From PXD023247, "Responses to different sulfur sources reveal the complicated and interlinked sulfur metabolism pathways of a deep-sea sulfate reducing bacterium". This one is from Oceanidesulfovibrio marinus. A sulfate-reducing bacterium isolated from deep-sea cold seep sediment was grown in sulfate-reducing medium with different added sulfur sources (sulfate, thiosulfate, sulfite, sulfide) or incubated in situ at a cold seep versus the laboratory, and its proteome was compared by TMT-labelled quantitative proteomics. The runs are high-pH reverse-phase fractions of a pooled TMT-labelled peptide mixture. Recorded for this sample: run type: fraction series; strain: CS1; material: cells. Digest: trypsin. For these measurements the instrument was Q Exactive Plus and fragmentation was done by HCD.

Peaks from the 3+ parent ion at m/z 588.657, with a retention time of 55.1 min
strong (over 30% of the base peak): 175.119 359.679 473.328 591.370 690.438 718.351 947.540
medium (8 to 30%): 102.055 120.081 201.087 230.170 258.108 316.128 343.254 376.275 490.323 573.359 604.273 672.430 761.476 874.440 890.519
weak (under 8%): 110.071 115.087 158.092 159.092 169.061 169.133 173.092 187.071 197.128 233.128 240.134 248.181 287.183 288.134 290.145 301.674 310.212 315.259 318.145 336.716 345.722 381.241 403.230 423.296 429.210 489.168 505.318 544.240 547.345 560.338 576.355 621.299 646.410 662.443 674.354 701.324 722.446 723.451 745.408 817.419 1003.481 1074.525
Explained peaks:
- y1 +R, 175.119
- y2 +D, 290.145
- y3 +L, 403.230
- y4 +W[Dioxidation], 621.299
- y5 +P, 718.351
- y5++, 359.679
- y6 +V, 817.419
- y7 +G, 874.440
- y8 +E, 1003.481
- y9 +A, 1074.525
- b1 +[TMT6plex]-L, 343.254
- b2 +F, 490.323
- b3 +T, 591.370
- b4 +V, 690.438
- b5 +A, 761.476
- b6 +E, 890.519
- b7 +G, 947.540
- y1-NH3, 158.092
- y4-NH3, 604.273
- y5-NH3, 701.324
- y7-NH3++, 429.210
- b3-H2O, 573.359
- b4-H2O, 672.430
- a1, 315.259
- a4, 662.443
- int EG-H2O, 169.061
- int VP-CO, 169.133
- int AE-CO, 173.092
- int EG, 187.071
- int VP, 197.128
- int AE, 201.087
- int AEG, 258.108
- int PW[Dioxidation]-CO, 288.134
- int PW[Dioxidation], 316.128
- int PW[Dioxidation]LD, 544.240
- immonium E, 102.055
- immonium F, 120.081
- immonium W, 159.092
- tag ion, 230.170
Putative IDs:
1. [TMT6plex]-LFTVAEGVPW[Dioxidation]LDR, probability 0.90
Bonds covered: 12 of 12
Protein's organism: Oceanidesulfovibrio marinus
Residues the ladder does not order: none